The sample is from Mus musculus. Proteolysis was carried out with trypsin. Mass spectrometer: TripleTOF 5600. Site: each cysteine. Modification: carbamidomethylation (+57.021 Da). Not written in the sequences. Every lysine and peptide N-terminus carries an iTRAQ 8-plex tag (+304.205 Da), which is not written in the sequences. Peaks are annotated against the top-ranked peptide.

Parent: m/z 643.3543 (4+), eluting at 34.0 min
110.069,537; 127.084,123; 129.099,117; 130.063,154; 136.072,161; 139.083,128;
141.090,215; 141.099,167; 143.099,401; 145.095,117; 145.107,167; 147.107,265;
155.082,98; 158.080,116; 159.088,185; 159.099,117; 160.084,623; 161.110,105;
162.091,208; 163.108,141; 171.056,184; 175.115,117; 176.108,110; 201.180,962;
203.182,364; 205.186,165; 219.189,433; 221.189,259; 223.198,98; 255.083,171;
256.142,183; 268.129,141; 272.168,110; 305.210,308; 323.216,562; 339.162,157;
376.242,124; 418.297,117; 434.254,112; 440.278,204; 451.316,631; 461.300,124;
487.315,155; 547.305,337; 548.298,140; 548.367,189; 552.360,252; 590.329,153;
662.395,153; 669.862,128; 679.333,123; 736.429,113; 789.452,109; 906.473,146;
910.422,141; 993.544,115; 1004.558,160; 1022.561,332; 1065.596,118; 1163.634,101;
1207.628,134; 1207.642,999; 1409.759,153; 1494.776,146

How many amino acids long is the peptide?
Length: 17 residues.

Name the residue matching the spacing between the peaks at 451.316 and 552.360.
The match is threonine (T): gap 101.044, residue mass 101.048.

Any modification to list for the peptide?
No, nothing to report.

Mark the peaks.
m/z 451.316: y1 +K
m/z 552.360: y2 +T
m/z 736.429: b3 +RQF
m/z 1022.561: b6 +ASQ
m/z 547.305: b7^2 +A
m/z 1207.642: b8 +N
m/z 1494.776: b11 +MVG
m/z 789.452: b4-H2O
m/z 1004.558: b6-H2O
m/z 305.210: tag ion

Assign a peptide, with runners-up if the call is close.
#1 RQFASQANMVGPWIQTK	confident, 99%

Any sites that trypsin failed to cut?
The sequence shows 1: after R1.